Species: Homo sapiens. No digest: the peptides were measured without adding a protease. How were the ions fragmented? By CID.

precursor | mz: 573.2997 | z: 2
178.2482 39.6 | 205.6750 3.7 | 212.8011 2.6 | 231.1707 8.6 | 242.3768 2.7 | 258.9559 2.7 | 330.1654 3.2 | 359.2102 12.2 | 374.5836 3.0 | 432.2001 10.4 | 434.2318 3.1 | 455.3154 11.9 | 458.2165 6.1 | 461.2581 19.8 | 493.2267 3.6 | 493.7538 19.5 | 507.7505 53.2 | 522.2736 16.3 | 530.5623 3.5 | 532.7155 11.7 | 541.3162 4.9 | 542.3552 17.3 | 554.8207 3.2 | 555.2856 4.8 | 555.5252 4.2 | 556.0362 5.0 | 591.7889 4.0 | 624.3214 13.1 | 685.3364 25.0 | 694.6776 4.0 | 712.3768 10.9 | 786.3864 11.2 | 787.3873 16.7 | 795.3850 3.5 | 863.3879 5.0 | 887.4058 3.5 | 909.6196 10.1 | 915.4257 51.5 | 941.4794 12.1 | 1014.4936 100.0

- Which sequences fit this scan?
  KVMYYTEVI, 99%

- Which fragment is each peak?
  231.1707 = y2 | 330.1654 = internal TEV | 359.2102 = b3 | 458.2165 = b7^2 | 461.2581 = y4 | 493.2267 = internal YTEV | 507.7505 = b8^2 | 522.2736 = b4 | 624.3214 = y5 | 685.3364 = b5 | 786.3864 = b6 | 787.3873 = y6 | 915.4257 = b7 | 1014.4936 = b8

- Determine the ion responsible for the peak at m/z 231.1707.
  The ion at m/z 231.1707 is y2, corresponding to the last 2 residues (VI), charge 1+.

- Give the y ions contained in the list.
  y2, y4, y5 and y6.

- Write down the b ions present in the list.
  b3, b4, b5, b6, b7 and b8.

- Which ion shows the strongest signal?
  The peak at m/z 1014.4936 belongs to b8, i.e. the first 8 residues (KVMYYTEV), charge 1+.